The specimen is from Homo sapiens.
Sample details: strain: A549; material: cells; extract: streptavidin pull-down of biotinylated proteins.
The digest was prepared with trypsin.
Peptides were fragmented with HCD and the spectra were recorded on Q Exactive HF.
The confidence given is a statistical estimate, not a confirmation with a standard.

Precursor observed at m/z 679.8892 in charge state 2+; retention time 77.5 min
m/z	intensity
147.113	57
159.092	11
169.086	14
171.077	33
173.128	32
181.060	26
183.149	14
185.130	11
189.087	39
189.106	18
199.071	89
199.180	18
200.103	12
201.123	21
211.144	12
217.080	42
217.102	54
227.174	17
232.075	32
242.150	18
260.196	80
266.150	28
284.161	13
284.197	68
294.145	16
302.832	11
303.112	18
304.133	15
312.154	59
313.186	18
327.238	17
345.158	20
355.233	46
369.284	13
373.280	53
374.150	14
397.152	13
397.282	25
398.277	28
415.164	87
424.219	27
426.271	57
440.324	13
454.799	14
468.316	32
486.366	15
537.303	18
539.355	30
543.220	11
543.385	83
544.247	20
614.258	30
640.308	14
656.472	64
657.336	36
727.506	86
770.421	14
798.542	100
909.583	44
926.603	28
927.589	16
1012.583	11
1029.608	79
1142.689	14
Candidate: ESLCQAALGLILK
Posterior probability: 0.99
Runners-up: none
PTMs: none; Molecular formula: C60H107N15O18S; Calculated mass: 1357.7639 Da; Share of listed intensity explained: 74%; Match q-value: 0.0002; Protein match: Methylcrotonoyl-CoA carboxylase subunit alpha, mitochondrial (MCCC1, Q96RQ3); Protein's organism: Homo sapiens; Observed mass: 1357.764 Da; Order taken from the database: E1-S2
Peaks accounted for: 147.113 = y1+, 260.196 = y2+, 373.280 = y3+, 486.366 = y4+, 543.385 = y5+, 656.472 = y6+, 727.506 = y7+, 798.542 = y8+, 926.603 = y9+, 1029.608 = y10+, 1142.689 = y11+, 217.080 = b2+, 909.583 = y9-NH3+, 1012.583 = y10-NH3+, 199.071 = b2-H2O+, 312.154 = b3-H2O+, 415.164 = b4-H2O+, 543.220 = b5-H2O+, 614.258 = b6-H2O+, 189.087 = a2+, 173.128 = internal-SL-CO, 185.130 = internal-AL, 189.106 = internal-LC-CO, 199.180 = internal-LI-CO, 200.103 = internal-QA, 201.123 = internal-SL, 217.102 = internal-LC, 227.174 = internal-LI, 232.075 = internal-CQ, 242.150 = internal-ALG, 284.197 = internal-LGL, 303.112 = internal-CQA, 304.133 = internal-SLC, 313.186 = internal-AALG, 345.158 = internal-LCQ, 355.233 = internal-ALGL, 374.150 = internal-CQAA, 397.282 = internal-LGLI